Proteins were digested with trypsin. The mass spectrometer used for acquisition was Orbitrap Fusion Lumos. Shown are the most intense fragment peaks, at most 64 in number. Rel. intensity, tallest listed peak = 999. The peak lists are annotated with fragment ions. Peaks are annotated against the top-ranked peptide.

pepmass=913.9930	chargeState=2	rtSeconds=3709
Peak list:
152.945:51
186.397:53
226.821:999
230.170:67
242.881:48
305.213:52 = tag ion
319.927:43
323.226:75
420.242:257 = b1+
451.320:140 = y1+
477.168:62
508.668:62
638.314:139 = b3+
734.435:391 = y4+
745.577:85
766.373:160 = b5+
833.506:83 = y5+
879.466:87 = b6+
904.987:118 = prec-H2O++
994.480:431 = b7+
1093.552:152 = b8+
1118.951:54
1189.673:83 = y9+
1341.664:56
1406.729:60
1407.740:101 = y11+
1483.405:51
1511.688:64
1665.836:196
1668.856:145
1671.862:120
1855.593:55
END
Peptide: [TMTpro]-DSMGAIDVPADK[TMTpro]
Match probability: 99%
Elemental formula: C66[13C]14H133N15[15N]4O26S
Theoretical neutral mass: 1825.9741 Da
Share of listed intensity explained: 48%
Bond coverage: 7 of 11
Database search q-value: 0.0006
Order not shown by the fragments: S2-M3, G4-A5, P9-D11